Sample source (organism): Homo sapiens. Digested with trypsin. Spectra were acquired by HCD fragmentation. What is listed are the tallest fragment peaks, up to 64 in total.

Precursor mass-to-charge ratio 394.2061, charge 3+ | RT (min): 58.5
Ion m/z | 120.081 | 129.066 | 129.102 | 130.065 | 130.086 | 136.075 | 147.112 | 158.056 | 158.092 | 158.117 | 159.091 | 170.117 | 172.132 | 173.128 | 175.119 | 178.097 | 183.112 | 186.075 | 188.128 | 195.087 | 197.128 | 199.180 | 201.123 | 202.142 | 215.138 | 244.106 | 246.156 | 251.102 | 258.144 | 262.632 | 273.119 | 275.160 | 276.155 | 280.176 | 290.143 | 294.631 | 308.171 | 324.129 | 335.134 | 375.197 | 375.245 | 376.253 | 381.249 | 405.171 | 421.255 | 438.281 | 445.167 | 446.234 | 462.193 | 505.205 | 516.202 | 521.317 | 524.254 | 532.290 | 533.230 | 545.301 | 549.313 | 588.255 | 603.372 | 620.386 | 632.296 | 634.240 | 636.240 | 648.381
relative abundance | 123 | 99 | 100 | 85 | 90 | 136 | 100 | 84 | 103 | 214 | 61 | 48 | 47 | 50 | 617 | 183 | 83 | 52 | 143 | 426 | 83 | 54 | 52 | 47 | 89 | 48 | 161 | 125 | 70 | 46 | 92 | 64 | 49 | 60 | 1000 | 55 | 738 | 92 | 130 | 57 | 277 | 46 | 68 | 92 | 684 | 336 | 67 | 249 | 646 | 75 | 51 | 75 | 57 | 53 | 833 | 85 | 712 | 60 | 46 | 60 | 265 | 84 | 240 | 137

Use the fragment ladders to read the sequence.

Precursor neutral mass is 1179.596 Da (m/z 394.2061, charge state 3+).

y series, read from the C-terminus, beginning at water plus a proton (19.018):
y1 175.119: +156.101 = R
y2 290.143: +115.024 = D
y3 405.171: +115.028 = D
y4 462.193: +57.022 = G
y5 533.230: +71.037 = A
y6 632.296: +99.066 = V
The whole peptide (MH+) lies 548.31 above the last y ion, matching an open gap

Reading the b ions from the N-terminus, with a proton (1.007) as the start:
b2 195.087: +194.080 = a gap, perhaps G + H
b3 308.171: +113.084 = L/I
b4 421.255: +113.084 = L/I
b5 549.313: +128.058 = Q
b6 648.381: +99.068 = V

From these steps alone: <gap 194.080>LLQVAGDDR. I and L are not distinguished.

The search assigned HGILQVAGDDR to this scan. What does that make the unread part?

HG accounts for the 194.080 gap (calc. 194.080).
The whole peptide comes to 1179.600 Da, against 1179.596 measured.

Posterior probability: 99%
Fragment matches: 175.12: y1, 290.14: y2, 405.17: y3, 462.19: y4, 533.23: y5, 632.30: y6, 195.09: b2, 308.17: b3, 421.26: b4, 549.31: b5, 275.16: b5++, 648.38: b6, 446.23: b9++, 158.09: y1-NH3, 273.12: y2-NH3, 445.17: y4-NH3, 516.20: y5-NH3, 532.29: b5-NH3, 280.18: a3, 521.32: a5, 620.39: a6, 129.07: int AG